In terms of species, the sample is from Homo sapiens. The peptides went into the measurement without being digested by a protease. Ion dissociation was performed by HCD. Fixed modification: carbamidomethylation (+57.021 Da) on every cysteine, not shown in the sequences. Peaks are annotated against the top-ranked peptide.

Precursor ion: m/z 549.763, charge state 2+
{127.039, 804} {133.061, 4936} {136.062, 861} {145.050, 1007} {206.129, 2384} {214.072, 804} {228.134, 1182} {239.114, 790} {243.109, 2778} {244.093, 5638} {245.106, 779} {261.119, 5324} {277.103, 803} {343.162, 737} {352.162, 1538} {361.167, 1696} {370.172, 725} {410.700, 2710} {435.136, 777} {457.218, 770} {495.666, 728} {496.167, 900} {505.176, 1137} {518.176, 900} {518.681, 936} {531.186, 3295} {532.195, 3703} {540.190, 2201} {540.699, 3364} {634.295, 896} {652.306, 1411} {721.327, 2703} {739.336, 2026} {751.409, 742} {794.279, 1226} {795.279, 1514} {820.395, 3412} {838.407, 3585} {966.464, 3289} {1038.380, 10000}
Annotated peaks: 133.061 (y1+), 261.119 (y2+), 239.114 (b2+), 652.306 (b7+), 739.336 (b8+), 370.172 (b8++), 838.407 (b9+), 966.464 (b10+), 243.109 (y2-H2O+), 244.093 (y2-NH3+), 343.162 (y3-NH3+), 634.295 (b7-H2O+), 721.327 (b8-H2O+), 361.167 (b8-H2O++), 820.395 (b9-H2O+), 410.700 (b9-H2O++), 228.134 (internal VQ)
ID: THSPAGTSVQN (99%)
Modified residues: none | Monoisotopic mass: 1097.5102 Da | Matched intensity: 52% | Taxon: Homo sapiens | Order not shown by the fragments: T1-H2, S3-T7